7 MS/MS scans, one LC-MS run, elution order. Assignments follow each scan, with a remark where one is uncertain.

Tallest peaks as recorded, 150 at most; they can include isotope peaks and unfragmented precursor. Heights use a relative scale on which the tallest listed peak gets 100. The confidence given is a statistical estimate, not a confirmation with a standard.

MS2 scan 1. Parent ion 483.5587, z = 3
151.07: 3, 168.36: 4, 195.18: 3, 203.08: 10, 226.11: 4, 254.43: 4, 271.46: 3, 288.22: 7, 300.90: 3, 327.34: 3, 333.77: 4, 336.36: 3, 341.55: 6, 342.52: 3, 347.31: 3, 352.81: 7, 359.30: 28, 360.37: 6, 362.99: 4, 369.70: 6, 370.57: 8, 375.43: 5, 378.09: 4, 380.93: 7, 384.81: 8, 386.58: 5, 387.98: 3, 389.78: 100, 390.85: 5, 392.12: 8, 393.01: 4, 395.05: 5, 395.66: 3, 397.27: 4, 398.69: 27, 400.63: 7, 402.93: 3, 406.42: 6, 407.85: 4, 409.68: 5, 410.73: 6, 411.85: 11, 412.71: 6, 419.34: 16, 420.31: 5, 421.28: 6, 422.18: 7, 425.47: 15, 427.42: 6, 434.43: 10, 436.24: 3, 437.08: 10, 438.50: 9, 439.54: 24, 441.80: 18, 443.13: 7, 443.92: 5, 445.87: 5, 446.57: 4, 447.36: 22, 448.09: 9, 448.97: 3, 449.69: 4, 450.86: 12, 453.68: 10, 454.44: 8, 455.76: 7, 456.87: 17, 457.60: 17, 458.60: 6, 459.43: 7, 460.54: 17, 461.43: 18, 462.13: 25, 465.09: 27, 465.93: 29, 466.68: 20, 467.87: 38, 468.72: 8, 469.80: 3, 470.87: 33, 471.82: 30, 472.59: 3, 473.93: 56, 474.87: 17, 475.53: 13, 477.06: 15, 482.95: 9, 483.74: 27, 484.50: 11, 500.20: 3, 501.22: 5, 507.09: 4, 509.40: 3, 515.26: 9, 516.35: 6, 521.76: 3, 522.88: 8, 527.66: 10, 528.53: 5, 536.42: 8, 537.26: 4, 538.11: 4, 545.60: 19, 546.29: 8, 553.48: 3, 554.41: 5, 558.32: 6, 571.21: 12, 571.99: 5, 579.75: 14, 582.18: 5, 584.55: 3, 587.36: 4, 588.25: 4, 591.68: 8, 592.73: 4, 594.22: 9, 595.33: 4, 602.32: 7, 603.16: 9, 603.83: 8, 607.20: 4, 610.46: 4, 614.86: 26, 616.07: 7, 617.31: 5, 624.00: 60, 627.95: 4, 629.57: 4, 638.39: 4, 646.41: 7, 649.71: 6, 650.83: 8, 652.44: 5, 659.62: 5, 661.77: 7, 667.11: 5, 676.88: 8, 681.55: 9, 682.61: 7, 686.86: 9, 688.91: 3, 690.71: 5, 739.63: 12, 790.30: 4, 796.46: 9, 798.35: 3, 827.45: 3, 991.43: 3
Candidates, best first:
1. SDSDKQQ(+0.98)GSGVPSR (prob. 50%)
2. SDSDKQ(+0.98)QGSGVPSR (prob. 45%)
Fragment assignments for the leading candidate: 359.30 y3, 515.26 y5, 602.32 y6, 522.88 y10++, 624.00 y12++, 681.55 y13++, 203.08 b2, 790.30 b7, 467.87 b9++, 991.43 b10, 545.60 b11++, 594.22 b12++, 360.37 y3 iso1

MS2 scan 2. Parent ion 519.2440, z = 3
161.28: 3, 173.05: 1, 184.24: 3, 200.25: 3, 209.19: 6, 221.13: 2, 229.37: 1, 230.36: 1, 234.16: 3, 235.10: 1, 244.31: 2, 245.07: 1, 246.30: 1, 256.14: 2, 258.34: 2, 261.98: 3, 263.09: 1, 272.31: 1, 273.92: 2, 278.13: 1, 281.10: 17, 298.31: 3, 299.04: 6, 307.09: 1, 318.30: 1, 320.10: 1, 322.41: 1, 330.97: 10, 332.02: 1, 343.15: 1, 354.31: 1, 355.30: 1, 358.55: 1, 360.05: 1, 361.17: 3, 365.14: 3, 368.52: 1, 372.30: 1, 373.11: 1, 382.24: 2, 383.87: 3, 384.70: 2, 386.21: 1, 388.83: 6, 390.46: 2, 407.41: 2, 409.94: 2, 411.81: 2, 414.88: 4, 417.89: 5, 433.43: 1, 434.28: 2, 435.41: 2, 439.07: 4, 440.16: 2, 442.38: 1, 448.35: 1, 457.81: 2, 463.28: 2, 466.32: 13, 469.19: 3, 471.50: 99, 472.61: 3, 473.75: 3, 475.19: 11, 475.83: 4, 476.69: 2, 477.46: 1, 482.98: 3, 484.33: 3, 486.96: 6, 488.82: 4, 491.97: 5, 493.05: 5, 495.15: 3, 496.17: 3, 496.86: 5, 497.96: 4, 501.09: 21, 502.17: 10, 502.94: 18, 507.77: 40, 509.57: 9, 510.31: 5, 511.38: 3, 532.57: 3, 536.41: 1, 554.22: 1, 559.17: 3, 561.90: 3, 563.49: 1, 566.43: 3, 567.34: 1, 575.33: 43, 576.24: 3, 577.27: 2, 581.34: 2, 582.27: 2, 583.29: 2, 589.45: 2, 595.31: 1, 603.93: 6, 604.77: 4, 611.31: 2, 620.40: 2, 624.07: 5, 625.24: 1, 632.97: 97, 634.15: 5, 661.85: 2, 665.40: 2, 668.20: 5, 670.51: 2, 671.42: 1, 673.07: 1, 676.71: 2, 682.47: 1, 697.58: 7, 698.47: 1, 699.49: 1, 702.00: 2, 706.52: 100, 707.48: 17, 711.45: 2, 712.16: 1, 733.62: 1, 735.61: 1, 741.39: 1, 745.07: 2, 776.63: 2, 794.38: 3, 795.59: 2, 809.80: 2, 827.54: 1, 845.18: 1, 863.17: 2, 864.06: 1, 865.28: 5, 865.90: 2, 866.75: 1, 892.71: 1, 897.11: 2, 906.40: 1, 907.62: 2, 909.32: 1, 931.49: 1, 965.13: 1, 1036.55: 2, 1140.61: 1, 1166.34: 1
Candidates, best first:
1. GSFDISC(+71.04)DKDNKR (prob. 70%)
Fragment assignments: 330.97 y5++, 475.19 y7++, 575.33 y9++, 632.97 y10++, 706.52 y11++, 471.50 y11+++, 466.32 y7-H2O++

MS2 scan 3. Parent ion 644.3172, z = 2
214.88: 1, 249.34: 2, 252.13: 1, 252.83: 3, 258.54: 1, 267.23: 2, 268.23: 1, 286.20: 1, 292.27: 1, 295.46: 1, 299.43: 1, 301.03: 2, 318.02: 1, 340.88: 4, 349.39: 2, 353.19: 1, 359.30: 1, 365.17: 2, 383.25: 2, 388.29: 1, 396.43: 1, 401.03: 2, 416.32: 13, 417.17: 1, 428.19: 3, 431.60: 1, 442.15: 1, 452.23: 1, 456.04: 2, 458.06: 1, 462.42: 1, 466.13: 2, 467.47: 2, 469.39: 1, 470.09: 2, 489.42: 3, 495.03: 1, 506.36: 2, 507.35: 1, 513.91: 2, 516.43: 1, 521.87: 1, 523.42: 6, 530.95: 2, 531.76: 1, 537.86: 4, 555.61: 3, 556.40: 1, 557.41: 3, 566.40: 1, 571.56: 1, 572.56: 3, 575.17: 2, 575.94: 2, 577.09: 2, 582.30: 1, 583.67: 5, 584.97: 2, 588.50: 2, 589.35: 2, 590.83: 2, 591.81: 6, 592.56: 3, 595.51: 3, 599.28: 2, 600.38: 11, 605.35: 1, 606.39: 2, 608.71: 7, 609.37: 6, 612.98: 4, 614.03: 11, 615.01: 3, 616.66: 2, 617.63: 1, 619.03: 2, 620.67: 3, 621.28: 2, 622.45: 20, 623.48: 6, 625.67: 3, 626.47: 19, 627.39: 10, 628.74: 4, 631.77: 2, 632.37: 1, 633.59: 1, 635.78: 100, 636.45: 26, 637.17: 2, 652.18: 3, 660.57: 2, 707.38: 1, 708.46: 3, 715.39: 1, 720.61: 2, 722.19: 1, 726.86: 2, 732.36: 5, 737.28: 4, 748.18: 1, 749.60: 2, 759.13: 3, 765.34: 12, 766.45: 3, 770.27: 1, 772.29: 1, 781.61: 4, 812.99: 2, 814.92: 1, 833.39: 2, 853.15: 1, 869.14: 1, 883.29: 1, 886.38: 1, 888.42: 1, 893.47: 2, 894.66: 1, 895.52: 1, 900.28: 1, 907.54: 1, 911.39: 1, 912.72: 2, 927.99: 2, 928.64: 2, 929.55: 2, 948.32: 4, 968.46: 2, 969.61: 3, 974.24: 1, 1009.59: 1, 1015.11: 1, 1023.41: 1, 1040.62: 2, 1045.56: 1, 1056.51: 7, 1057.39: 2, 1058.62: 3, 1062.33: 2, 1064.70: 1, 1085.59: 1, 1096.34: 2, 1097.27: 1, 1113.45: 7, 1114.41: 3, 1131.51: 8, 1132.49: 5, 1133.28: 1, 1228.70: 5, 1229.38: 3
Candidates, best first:
1. RYGTC(+71.04)IYQGR (prob. 65%)
Fragment assignments: 636.45 y5, 1131.51 y9, 765.34 b6, 1056.51 b8, 893.47 y7-H2O, 635.78 prec-H2O++, 766.45 b6 iso1, 894.66 y7-H2O iso1, 1057.39 b8 iso1, 1132.49 y9 iso1

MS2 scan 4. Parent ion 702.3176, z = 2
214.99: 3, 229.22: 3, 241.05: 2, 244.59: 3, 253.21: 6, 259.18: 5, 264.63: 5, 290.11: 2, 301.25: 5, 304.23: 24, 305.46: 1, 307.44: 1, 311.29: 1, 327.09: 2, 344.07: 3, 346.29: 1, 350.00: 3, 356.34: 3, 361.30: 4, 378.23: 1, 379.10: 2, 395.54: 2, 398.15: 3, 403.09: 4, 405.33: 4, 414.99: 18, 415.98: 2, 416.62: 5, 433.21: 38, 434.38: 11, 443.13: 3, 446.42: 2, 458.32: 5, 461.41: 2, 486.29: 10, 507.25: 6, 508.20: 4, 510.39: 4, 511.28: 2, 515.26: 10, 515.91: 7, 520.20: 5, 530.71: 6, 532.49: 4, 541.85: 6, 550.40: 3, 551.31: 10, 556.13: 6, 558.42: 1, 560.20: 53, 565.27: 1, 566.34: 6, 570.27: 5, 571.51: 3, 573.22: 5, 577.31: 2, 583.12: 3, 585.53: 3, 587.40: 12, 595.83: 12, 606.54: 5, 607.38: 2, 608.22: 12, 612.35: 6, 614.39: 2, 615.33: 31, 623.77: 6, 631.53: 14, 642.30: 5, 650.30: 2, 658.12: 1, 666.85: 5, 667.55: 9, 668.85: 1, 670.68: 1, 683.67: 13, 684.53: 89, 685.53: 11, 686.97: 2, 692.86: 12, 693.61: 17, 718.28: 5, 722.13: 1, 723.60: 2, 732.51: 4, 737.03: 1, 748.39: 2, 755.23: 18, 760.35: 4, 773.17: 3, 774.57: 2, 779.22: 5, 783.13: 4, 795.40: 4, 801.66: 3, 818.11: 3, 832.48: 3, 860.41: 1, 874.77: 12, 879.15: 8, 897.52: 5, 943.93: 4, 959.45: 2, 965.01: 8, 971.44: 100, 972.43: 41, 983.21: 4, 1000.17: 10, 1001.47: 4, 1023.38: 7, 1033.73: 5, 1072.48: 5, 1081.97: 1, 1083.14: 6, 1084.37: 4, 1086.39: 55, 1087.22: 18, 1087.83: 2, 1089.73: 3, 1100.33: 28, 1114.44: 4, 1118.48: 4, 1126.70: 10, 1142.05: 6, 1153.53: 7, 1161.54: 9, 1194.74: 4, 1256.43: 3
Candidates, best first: unidentified

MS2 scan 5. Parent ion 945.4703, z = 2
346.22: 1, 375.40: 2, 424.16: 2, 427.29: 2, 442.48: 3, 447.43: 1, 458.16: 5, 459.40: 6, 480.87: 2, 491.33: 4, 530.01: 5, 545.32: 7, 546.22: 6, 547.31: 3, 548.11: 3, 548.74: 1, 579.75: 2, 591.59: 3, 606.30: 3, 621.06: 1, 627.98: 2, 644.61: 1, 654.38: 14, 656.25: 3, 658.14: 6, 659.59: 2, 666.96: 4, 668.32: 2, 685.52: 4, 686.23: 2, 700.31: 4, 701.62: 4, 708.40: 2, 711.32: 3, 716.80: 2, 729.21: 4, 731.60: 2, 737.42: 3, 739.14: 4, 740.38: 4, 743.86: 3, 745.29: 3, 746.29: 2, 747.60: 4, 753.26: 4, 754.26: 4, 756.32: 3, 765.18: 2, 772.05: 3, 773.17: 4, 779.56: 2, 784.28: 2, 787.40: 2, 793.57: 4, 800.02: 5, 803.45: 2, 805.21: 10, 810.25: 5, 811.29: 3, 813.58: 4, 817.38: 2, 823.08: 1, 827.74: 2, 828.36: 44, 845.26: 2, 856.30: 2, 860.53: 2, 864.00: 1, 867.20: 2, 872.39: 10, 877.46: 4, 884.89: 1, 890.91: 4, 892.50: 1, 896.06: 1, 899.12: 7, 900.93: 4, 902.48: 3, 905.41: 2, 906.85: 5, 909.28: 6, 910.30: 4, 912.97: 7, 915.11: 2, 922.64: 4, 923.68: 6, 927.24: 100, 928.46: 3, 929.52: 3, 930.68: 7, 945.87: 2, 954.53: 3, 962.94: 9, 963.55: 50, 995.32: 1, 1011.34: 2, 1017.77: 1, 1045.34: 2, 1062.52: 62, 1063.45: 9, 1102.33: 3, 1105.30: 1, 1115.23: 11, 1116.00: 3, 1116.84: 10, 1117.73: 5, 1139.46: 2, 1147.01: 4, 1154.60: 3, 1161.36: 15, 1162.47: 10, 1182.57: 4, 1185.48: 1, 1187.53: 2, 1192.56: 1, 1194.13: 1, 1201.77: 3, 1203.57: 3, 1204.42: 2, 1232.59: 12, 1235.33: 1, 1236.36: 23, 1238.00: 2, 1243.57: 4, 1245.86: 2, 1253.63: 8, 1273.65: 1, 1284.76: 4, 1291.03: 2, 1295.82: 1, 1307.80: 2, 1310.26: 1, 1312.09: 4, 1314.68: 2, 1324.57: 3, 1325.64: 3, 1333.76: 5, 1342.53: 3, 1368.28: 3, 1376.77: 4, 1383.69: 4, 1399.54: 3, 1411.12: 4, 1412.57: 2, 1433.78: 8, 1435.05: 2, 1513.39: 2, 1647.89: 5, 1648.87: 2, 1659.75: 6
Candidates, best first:
1. NKC(+47.98)YTAVVPLVYGGETK (prob. 85%)
Calculated mass: 1888.9241 Da; Precursor mass error: +1.0 ppm
Fragment assignments: 491.33 y5, 654.38 y6, 753.26 y7, 963.55 y9, 1062.52 y10, 1161.36 y11, 1232.59 y12, 1333.76 y13, 658.14 b5, 729.21 b6, 828.36 b7, 927.24 b8, 1236.36 b11, 1399.54 b12, 872.39 b16++, 711.32 b6-H2O, 810.25 b7-H2O, 909.28 b8-H2O, 1063.45 y10 iso1, 1162.47 y11 iso1

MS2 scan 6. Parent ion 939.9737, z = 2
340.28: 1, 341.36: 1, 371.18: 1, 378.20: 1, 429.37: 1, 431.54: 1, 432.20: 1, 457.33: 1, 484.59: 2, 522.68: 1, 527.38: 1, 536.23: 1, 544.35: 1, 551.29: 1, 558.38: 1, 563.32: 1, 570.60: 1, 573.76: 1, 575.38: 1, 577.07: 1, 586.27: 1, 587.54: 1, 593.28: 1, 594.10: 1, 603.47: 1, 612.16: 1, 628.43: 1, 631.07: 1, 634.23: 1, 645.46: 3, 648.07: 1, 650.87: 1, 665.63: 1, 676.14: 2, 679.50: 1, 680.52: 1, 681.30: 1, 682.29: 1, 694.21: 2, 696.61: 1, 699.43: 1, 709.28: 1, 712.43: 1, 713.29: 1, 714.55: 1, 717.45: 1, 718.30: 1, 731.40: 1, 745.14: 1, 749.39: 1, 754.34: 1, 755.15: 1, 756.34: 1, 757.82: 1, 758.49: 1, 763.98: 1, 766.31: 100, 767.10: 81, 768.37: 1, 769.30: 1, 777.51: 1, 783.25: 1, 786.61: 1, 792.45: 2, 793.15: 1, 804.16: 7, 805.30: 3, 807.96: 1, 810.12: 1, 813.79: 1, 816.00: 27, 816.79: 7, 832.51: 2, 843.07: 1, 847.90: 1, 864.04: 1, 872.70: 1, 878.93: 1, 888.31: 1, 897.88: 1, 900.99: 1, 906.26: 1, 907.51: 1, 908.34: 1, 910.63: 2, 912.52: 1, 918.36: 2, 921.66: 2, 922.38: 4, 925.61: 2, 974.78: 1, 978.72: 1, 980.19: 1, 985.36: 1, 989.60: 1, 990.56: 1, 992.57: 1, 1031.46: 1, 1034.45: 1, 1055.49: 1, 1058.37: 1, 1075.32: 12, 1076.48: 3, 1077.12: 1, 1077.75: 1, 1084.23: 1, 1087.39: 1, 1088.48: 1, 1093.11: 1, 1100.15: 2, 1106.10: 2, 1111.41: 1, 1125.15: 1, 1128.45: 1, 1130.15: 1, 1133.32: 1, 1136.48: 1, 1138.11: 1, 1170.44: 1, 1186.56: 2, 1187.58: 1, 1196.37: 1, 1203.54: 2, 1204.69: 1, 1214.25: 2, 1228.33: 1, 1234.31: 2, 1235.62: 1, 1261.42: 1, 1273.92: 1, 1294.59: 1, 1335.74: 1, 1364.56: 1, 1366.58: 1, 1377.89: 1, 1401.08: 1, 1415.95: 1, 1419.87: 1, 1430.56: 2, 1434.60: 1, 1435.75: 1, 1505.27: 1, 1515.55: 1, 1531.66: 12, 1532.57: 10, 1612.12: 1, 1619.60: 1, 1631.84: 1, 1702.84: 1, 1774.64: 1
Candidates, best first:
1. TFVPGC(+71.04)QPGEFTLGNIK (prob. 70%)
Fragment assignments: 645.46 y6, 1075.32 y10, 1203.54 y11, 1531.66 y14, 766.31 y14++, 816.00 y15++, 804.16 b7, 1186.56 y11-NH3, 1430.56 b13-H2O, 805.30 b7 iso1, 1076.48 y10 iso1, 1187.58 y11-NH3 iso1, 1204.69 y11 iso1, 1532.57 y14 iso1

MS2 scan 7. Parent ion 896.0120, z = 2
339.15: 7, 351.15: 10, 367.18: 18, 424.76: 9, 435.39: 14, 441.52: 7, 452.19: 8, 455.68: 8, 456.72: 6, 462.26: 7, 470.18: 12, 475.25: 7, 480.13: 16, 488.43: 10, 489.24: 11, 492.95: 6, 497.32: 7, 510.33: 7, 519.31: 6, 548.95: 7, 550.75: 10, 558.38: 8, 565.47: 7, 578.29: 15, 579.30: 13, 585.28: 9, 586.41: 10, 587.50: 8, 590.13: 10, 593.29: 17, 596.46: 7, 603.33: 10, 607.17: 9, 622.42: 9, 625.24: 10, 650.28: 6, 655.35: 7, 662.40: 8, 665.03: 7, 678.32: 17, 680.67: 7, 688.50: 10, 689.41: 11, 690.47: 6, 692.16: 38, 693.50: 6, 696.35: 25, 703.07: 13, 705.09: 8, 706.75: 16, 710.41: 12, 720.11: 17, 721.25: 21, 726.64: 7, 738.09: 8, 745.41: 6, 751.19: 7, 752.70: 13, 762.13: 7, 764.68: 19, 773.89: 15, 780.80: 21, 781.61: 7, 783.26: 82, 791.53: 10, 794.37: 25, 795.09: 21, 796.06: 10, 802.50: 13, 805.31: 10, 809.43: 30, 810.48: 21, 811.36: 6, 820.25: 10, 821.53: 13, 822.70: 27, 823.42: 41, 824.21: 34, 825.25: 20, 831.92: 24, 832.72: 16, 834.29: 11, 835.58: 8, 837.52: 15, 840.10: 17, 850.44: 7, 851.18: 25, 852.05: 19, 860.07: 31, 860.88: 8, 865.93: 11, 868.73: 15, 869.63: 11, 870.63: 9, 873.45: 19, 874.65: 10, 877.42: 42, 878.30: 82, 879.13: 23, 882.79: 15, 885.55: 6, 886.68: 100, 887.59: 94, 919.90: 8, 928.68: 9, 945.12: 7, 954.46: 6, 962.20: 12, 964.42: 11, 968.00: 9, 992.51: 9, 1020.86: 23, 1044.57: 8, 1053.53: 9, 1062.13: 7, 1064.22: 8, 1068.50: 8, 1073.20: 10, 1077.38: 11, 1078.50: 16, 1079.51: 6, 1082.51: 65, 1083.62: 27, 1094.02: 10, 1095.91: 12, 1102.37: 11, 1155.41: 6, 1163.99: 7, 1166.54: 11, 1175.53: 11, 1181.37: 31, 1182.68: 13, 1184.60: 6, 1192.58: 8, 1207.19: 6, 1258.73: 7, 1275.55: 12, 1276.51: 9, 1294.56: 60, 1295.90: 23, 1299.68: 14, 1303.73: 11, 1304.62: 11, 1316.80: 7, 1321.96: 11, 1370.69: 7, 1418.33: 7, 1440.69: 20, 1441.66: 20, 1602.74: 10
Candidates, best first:
1. LLGNVLVC(+71.04)VLAHHFGK (prob. 75%)
Fragment assignments: 351.15 y3, 625.24 y5, 696.35 y6, 809.43 y7, 1082.51 y9, 1294.56 y11, 783.26 y14++, 497.32 b5, 1303.73 b12, 1440.69 b13, 823.42 b15++, 470.18 y4-H2O, 678.32 y6-H2O, 593.29 b6-NH3, 886.68 prec-H2O++, 1083.62 y9 iso1, 1441.66 b13 iso1

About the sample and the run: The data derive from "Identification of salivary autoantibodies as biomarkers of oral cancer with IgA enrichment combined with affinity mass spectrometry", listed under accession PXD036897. The sample material stems from Homo sapiens. Recorded for this sample: run type: fraction series; strain: OECM-1 and SCC4 cell lysate (mixed); material: antigens immunoprecipitated with salivary IgA; treatment: pull-down with pooled salivary IgA (peptide M beads); extract: SDS-PAGE in-gel tryptic digest; fraction: gel slice 10. Proteins were cut into peptides with trypsin. MS instrument: LTQ Orbitrap XL | fragmentation: CID. Fragments were measured at unit resolution, so match them within 0.5 m/z.